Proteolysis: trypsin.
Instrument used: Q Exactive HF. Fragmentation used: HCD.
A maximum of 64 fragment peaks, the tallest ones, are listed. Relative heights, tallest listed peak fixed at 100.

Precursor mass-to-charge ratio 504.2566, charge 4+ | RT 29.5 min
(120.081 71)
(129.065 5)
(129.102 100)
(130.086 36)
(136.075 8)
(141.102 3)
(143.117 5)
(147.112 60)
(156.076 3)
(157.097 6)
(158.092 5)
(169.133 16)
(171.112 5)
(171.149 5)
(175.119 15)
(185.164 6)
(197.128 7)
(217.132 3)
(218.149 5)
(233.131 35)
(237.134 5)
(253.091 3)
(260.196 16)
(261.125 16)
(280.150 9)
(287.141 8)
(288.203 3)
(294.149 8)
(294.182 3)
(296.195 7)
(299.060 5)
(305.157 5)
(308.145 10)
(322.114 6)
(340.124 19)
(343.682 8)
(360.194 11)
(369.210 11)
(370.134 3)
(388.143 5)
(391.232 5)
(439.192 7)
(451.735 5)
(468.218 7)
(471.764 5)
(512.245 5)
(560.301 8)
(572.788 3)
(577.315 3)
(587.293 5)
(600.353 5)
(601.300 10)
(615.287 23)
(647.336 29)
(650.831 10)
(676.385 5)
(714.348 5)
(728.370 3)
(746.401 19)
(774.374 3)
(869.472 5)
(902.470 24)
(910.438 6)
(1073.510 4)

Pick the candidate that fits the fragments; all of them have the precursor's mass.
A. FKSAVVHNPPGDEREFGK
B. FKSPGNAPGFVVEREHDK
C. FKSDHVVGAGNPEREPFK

Chosen: C (FKSDHVVGAGNPEREPFK). Series b and y, matched ions: 2 for A, 1 for B and 12 for C.

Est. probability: 99%
Fragment annotation: {"120.081": "imm(F)", "129.102": "y1-H2O", "130.086": "y1-NH3", "147.112": "y1", "294.182": "y2", "308.145": "b5++", "322.114": "internal-SDH-H2O", "340.124": "internal-SDH", "391.232": "y3", "439.192": "internal-SDHV", "451.735": "y7++", "468.218": "internal-KSDH", "512.245": "internal-PERE", "572.788": "y10++", "587.293": "a5", "601.300": "y11++", "615.287": "b5", "650.831": "y12++", "676.385": "y5", "714.348": "b6", "902.470": "y7"}
Probable second peptide in the scan: M[+15.9949]LVSGAGDIK (2+, m/z 503.76): y2 260.196, b2 261.125, b3 360.194, y6 560.301, y7 647.336, y8 746.401